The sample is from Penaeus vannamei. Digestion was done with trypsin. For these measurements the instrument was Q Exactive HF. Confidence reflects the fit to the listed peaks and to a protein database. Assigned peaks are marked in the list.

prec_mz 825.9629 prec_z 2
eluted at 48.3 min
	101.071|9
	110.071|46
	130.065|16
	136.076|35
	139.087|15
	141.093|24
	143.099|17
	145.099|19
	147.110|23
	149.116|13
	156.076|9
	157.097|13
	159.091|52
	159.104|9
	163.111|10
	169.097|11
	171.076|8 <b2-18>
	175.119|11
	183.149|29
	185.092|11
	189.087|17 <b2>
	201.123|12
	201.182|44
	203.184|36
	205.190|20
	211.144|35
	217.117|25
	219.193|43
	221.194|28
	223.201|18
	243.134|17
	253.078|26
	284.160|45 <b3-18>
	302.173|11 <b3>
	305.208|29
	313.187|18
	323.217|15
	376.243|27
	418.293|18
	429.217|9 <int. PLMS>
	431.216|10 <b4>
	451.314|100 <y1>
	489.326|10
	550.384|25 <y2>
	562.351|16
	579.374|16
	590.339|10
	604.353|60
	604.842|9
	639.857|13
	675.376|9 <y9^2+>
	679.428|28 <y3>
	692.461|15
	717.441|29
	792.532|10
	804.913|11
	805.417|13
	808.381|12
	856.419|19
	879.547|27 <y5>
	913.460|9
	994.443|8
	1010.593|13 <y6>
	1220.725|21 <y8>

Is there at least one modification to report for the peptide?
Yes, the peptide carries an iTRAQ 8-plex tag on K12.

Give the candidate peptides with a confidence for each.
TSLEPLMSIEVK(+304.21)
Probability correct: 0.99

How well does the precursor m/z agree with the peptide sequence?
m/z calculated: 825.9681. Resulting error: -6.3 ppm.

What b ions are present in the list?
b2, b3 and b4.

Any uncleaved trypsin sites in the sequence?
No missed cleavages.

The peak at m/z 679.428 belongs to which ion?
The peak at m/z 679.428 is y3: the last 3 residues (EVK), charge 1+.